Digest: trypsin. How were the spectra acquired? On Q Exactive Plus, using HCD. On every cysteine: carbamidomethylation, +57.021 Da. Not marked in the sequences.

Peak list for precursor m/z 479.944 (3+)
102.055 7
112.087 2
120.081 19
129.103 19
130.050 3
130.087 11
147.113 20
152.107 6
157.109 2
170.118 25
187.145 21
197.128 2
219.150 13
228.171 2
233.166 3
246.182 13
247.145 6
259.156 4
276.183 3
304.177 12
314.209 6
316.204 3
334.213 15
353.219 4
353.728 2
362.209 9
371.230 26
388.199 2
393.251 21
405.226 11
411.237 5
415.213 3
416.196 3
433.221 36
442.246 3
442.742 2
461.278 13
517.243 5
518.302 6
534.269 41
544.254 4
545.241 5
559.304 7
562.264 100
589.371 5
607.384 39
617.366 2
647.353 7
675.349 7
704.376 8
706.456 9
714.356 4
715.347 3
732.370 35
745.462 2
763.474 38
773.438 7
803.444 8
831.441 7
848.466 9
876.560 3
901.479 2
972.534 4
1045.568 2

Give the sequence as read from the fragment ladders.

Precursor record: m/z 479.944 | charge 3+ | neutral mass 1436.810 Da.

Series: y; read from: C-terminus; start: water plus a proton (19.018):
y1 147.113: +128.095 = K
y2 246.182: +99.069 = V
y3 393.251: +147.069 = F
y(n) 607.384: +214.133 = a gap that could be L/I + T
y(n) 706.456: +99.072 = V
y(n) 763.474: +57.018 = G
y(n) 876.560: +113.086 = L/I
Mass difference, last y ion to MH+: 561.26 = residues left unassigned

b series from the N-terminal end, starting value H+ (1.007):
b2 304.177: +303.170 = a gap that could be F + R
b3 433.221: +129.044 = E
b4 562.264: +129.043 = E
b5 675.349: +113.085 = L/I
b6 732.370: +57.021 = G
b7 831.441: +99.071 = V
b(n) 1045.568: +214.127 = a gap that could be L/I + T
Between the last b ion and the whole peptide (MH+ - H2O): 374.24 = residues left unassigned

These singly charged ions give only part of the sequence: (303.170 Da)EELGV(214.127 Da)FVK. Each L may be isoleucine.

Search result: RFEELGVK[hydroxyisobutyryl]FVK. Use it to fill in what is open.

RF accounts for the 303.170 gap (calc. 303.170).
K[hydroxyisobutyryl] accounts for the 214.127 gap (calc. 214.132).
Total: 1436.803 Da calculated, 1436.810 Da from the precursor.

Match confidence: high
Labelled peaks:
mz,ion
102.055,E immonium
112.087,R-NH3 immonium
120.081,F immonium
129.103,y1-H2O+
130.087,y1-NH3+
147.113,y1+
197.128,y3++
219.150,int(FV-CO)
228.171,y2-H2O+
246.182,y2+
247.145,int(FV)
276.183,a2+
304.177,b2+
314.209,int(VK[hydroxyisobutyryl])
334.213,int(K[hydroxyisobutyryl]F-CO)
353.728,y5++
362.209,int(K[hydroxyisobutyryl]F)
371.230,int(GVK[hydroxyisobutyryl])
393.251,y3+
405.226,a3+
415.213,b3-H2O+
416.196,b3-NH3+
433.221,b3+
461.278,int(VK[hydroxyisobutyryl]F)
518.302,int(GVK[hydroxyisobutyryl]F)
534.269,a4+
544.254,b4-H2O+
545.241,b4-NH3+
562.264,b4+
589.371,y4-H2O+
607.384,y4+
647.353,a5+
675.349,b5+
704.376,a6+
706.456,y5+
714.356,b6-H2O+
715.347,b6-NH3+
732.370,b6+
763.474,y6+
803.444,a7+
831.441,b7+
876.560,y7+
1045.568,b8+